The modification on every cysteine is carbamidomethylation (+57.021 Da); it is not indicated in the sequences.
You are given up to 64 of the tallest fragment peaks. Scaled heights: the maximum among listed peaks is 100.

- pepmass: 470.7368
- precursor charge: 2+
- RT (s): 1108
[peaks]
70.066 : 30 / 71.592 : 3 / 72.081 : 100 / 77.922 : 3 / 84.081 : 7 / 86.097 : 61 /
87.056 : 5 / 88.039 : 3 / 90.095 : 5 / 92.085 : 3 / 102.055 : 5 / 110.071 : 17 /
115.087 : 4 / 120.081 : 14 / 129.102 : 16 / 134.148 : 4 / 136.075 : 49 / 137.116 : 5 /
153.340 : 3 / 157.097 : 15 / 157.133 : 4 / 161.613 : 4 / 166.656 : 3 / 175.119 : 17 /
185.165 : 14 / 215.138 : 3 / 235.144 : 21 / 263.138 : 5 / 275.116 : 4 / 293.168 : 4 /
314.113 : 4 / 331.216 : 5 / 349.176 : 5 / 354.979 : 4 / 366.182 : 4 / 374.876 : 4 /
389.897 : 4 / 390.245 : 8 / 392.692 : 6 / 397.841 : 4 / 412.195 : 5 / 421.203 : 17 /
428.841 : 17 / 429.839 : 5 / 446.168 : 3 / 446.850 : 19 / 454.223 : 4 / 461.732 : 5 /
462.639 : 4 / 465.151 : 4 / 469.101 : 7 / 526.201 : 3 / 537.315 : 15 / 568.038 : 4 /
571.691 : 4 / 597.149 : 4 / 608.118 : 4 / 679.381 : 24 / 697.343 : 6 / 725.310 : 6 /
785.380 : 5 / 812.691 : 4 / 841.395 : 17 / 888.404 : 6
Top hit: VGSCFSKR, probability 0.99
Mods: only the fixed ones | Theoretical neutral mass: 939.4596 Da | Explained intensity: 38% | Protein: Noggin (NOG, Q13253) | Protein's organism: Homo sapiens | Order not shown by the fragments: S6-K7
Peak identities:
- 175.119: y1
- 390.245: y3
- 537.315: y4
- 697.343: y5
- 349.176: y5++
- 392.692: y6++
- 841.395: y7
- 421.203: y7++
- 157.097: b2
- 412.195: y7-H2O++
- 129.102: a2
- 461.732: parent-H2O++
- 72.081: imm V
- 84.081: imm K-NH3
- 120.081: imm F

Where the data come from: Origin (species): Homo sapiens. Recorded for this sample: strain: MDA-MB-231; material: conditioned medium (secretome); method: SILAC, Q Exactive. Proteins were digested with trypsin. The data were collected using HCD fragmentation.